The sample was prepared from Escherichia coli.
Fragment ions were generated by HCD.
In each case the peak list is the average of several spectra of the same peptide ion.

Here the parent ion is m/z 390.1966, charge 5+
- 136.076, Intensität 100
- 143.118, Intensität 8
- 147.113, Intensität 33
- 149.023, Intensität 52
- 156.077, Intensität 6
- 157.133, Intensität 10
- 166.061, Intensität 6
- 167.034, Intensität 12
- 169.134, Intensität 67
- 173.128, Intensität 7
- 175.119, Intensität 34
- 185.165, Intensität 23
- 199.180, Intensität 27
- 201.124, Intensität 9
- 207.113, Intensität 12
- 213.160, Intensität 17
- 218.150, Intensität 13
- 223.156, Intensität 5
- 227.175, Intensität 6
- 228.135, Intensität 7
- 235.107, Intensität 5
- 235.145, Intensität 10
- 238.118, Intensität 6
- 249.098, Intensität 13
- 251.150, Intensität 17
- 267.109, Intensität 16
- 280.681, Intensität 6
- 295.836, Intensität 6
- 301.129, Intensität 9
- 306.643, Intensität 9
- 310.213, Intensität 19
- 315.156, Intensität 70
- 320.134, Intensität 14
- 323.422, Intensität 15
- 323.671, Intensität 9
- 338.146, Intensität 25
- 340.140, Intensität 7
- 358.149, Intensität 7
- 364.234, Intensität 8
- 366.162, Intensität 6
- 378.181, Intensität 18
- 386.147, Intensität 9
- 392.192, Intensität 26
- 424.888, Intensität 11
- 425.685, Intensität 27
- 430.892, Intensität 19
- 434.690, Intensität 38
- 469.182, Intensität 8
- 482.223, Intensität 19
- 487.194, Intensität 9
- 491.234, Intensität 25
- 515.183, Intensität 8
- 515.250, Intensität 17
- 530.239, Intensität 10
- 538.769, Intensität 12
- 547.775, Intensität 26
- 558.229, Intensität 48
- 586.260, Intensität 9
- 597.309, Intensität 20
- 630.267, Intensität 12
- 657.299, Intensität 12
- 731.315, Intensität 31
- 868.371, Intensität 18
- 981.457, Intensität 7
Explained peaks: imm Y (136.076), b5 (558.229), y7++ (434.690), y1 (147.113), y6 (731.315), int IL-CO (199.180), y7-H2O++ (425.685), y9++ (547.775), y8++ (491.234), b3 (338.146), int VI-CO (185.165), y10++ (597.309), y8-H2O++ (482.223), y11+++ (430.892), int PVI (310.213), y3 (378.181), y7 (868.371), int VI (213.160), int LH (251.150), int EH (267.109), b3-H2O (320.134), int EH-H2O (249.098), y2 (218.150), y9-H2O++ (538.769), b6 (657.299), y5 (630.267), a5 (530.239), int EHYG (487.194), y2-NH3 (201.124), int HY (301.129), int ILH (364.234), int HYG (358.149), y8 (981.457), y6++ (366.162), int IL (227.175), int LH-CO (223.156)
Shortlist:
#1 AEHYGVPVILHTDHC[Carbamidomethyl]AK | 99%
Molecular formula: C86H131N25O25S; Theoretical neutral mass: 1945.9469 Da; Explained intensity: 61%; Bonds covered: 12 of 16